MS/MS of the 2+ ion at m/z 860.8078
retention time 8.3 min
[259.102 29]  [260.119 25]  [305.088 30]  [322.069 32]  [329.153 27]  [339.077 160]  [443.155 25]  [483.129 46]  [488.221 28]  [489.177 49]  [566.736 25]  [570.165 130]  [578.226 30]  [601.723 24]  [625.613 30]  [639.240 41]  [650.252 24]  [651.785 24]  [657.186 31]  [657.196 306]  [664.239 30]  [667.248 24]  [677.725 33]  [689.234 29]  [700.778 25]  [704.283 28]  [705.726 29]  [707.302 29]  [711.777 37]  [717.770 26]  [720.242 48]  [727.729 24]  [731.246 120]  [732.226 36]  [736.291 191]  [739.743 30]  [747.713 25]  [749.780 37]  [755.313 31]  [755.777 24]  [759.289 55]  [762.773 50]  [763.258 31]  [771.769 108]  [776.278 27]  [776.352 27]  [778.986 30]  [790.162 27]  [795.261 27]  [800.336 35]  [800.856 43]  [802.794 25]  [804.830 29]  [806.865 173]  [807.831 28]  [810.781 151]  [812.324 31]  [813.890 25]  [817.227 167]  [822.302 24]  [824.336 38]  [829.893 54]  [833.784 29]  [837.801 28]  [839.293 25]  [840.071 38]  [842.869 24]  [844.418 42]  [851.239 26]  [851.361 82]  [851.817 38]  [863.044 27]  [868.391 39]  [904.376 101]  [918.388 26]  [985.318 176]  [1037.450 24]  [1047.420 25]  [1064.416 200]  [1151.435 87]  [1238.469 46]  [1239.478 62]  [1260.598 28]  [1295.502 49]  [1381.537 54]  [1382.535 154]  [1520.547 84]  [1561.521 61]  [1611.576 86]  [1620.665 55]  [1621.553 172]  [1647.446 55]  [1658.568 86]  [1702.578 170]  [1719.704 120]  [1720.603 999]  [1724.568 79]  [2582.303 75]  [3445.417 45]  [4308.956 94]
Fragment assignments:
339.08,y2
483.13,y4
570.17,y5
639.24,b11-H2O++
657.20,y6
731.25,y12++
736.29,b5
762.77,b13-H2O++
763.26,b13-NH3++
771.77,b13++
817.23,y7
904.38,b7
985.32,y9
1064.42,b8
1151.44,b9
1238.47,b10
1239.48,b10 13C
1295.50,b11
1382.54,b12
1720.60,parent
Assignment: (+57.02)-TTC(+57.02)C(+57.02)RPAC(+57.02)SSGSC(+57.02)C(+57.02)
Match probability: 0.60
Neutral mass: 1719.601 Da

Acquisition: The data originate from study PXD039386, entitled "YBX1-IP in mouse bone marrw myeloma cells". The origin of the sample is Mus musculus. Proteins interacting with YBX1 were immunoprecipitated from total lysate of mouse bone marrow myeloma cells using a YBX1 antibody and identified by mass spectrometry. Sample details: material: bone marrow myeloma cells; treatment: immunoprecipitation with anti-YBX1 antibody; extract: YBX1 immunoprecipitate, in-gel trypsin digest. Enzyme used for proteolysis: trypsin. The spectra come from Q Exactive HF, and fragmentation was by CID.